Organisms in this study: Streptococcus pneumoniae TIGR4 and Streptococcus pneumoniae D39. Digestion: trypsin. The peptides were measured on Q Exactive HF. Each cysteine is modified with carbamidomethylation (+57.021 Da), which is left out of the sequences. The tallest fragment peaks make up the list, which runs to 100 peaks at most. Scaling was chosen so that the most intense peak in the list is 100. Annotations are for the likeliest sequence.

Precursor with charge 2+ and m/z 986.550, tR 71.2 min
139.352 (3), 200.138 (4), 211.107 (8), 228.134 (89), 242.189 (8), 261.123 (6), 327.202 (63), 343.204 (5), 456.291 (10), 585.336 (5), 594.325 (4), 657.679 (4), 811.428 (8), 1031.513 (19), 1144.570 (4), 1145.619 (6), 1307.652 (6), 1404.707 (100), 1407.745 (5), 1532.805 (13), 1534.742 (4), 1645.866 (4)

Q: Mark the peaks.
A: 343.204 = y3, 456.291 = y4, 585.336 = y5, 811.428 = y7, 1031.513 = y9, 1307.652 = y11, 1404.707 = y12, 1532.805 = y13, 1645.866 = y14, 228.134 = b2, 327.202 = b3, 211.107 = b2-NH3, 200.138 = a2, 261.123 = internal PY

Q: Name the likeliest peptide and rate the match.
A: LNVIKPYIGYPEELPAR [99%]